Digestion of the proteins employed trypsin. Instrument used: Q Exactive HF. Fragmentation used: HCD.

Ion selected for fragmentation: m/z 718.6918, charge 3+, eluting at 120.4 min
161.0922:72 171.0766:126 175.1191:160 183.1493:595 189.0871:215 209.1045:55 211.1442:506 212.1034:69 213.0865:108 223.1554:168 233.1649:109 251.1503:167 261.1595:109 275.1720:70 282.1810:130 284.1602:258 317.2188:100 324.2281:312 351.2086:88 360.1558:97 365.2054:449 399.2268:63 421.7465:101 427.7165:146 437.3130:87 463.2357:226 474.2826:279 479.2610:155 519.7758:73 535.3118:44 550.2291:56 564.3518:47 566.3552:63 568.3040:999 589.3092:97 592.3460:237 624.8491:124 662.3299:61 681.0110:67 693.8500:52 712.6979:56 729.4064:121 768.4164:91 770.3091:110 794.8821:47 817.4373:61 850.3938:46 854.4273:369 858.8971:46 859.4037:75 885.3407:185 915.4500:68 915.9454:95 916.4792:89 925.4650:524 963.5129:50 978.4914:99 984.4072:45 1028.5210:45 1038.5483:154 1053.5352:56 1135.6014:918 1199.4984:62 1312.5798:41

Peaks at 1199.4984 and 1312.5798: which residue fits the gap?
The step is 113.0814; leucine or isoleucine (L/I) has residue mass 113.0841 and matches it.

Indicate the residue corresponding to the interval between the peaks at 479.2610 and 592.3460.
The gap is 113.0850, which matches leucine or isoleucine (L/I), residue mass 113.0841.

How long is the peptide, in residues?
Number of residues: 19.

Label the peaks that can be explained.
mz,ion
275.1720,y3+ +GAK
550.2291,y5+ +C[Carbamidomethyl]D
770.3091,y7+ +GY
885.3407,y8+ +N[Deamidated]
984.4072,y9+ +V
1199.4984,y11+ +NT
1312.5798,y12+ +I
251.1503,b2+ +HL
479.2610,b4+ +ID
592.3460,b5+ +L
729.4064,b6+ +H
365.2054,b6++
421.7465,b7++ +I
535.3118,b9++ +IN
223.1554,a2+
564.3518,a5+

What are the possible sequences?
HLIDLHIINTVN[Deamidated]GYC[Carbamidomethyl]DGAK (confident)

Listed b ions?
b2, b4, b5, b6, b7 and b9.

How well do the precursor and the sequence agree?
The m/z should be 718.6931 in theory, so the error is -1.8 ppm.

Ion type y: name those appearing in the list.
y3, y5, y7, y8, y9, y11 and y12.

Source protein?
Putative phospholipase B-like 1 (Y37D8A.2, Q9XWV2, Caenorhabditis elegans), residues 97 to 115.